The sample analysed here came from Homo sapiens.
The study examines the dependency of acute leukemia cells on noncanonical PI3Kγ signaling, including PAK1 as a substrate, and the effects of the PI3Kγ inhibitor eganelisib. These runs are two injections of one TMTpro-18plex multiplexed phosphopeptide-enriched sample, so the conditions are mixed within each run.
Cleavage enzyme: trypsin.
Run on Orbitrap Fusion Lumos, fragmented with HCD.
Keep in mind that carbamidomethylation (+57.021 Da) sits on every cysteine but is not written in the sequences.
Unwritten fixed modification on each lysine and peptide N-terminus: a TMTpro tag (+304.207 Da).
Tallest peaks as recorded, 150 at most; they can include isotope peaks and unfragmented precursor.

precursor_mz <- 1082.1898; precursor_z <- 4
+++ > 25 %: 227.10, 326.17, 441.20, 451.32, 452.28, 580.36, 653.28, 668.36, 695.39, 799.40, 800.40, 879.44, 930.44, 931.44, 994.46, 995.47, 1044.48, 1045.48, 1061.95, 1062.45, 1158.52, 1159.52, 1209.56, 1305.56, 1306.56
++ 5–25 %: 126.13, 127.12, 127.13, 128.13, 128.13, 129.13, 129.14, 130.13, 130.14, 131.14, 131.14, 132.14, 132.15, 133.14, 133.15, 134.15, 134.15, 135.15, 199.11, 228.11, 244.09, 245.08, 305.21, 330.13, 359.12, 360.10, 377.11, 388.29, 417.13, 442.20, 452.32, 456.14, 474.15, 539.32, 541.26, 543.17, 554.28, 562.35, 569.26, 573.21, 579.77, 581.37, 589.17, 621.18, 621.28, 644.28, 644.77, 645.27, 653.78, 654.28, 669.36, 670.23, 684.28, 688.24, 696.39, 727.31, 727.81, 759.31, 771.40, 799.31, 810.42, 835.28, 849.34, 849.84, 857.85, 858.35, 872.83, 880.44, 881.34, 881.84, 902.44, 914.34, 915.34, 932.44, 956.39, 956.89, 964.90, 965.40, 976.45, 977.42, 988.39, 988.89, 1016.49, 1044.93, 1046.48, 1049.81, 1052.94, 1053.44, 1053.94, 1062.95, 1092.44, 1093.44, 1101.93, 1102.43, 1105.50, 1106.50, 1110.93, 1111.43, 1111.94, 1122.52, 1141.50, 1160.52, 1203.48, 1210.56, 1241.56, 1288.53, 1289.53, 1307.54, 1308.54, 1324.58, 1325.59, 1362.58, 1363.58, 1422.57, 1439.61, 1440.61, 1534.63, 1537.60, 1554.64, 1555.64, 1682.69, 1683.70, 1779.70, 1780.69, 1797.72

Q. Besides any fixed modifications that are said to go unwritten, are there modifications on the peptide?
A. Affirmative: oxidation on M8 and phosphorylation on S29.

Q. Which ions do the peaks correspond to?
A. 451.32 [y1], 580.36 [y2], 695.39 [y3], 810.42 [y4], 977.42 [y5], 1092.44 [y6], 1307.54 [y8], 1422.57 [y9], 1537.60 [y10], 1110.93 [y17^2], 452.28 [b1], 539.32 [b2], 668.36 [b3], 799.40 [b4], 930.44 [b5], 1044.48 [b6], 1158.52 [b7], 1305.56 [b8], 1362.58 [b9], 1534.63 [b11], 562.35 [y2-H2O], 879.44 [y5-H3PO4], 994.46 [y6-H3PO4], 1122.52 [y7-H3PO4], 1203.48 [y7-NH3], 1209.56 [y8-H3PO4], 1324.58 [y9-H3PO4], 1439.61 [y10-H3PO4], 1554.64 [y11-H3PO4], 1682.69 [y13-H3PO4], 1797.72 [y14-H3PO4], 1061.95 [y17-H3PO4^2], 1101.93 [y17-H2O^2], 1141.50 [b7-NH3], 1241.56 [b8-CH4SO], 1288.53 [b8-NH3], 771.40 [a4], 902.44 [a5], 1016.49 [a6], 199.11 [internal PE-CO], 227.10 [internal PE], 244.09 [internal QD], 245.08 [internal DE], 326.17 [internal DLP], 330.13 [internal DVD], 359.12 [internal GGDE], 360.10 [internal DED], 377.11 [internal M(+15.99)GGD], 417.13 [internal GDED], 441.20 [internal PEVD], 569.26 [internal PEVDGA], 305.21 [intact tag], 126.13 [reporter], 127.12 [reporter], 127.13 [reporter], 128.13 [reporter], 128.13 [reporter], 129.13 [reporter], 129.14 [reporter], 130.13 [reporter], 130.14 [reporter], 131.14 [reporter], 131.14 [reporter], 132.14 [reporter], 132.15 [reporter], 133.14 [reporter], 133.15 [reporter], 134.15 [reporter], 134.15 [reporter], 135.15 [reporter], 228.11 [internal PE iso1], 442.20 [internal PEVD iso1], 452.32 [y1 iso1], 581.37 [y2 iso1], 669.36 [b3 iso1], 696.39 [y3 iso1], 800.40 [b4 iso1], 880.44 [y5-H3PO4 iso1], 931.44 [b5 iso1], 932.44 [b5 iso2], 995.47 [y6-H3PO4 iso1], 1045.48 [b6 iso1], 1046.48 [b6 iso2], 1062.45 [y17-H3PO4^2 iso1], 1062.95 [y17-H3PO4^2 iso2], 1093.44 [y6 iso1], 1102.43 [y17-H2O^2 iso1], 1111.43 [y17^2 iso1], 1111.94 [y17^2 iso2], 1159.52 [b7 iso1], 1160.52 [b7 iso2], 1210.56 [y8-H3PO4 iso1], 1289.53 [b8-NH3 iso1], 1306.56 [b8 iso1], 1308.54 [y8 iso1], 1325.59 [y9-H3PO4 iso1], 1363.58 [b9 iso1], 1440.61 [y10-H3PO4 iso1], 1555.64 [y11-H3PO4 iso1], 1683.70 [y13-H3PO4 iso1]

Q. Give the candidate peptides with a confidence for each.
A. FSEMMNNM(+15.99)GGDEDVDLPEVDGADDDSQDS(+79.97)DDEK (near certain)

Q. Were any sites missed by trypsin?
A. None.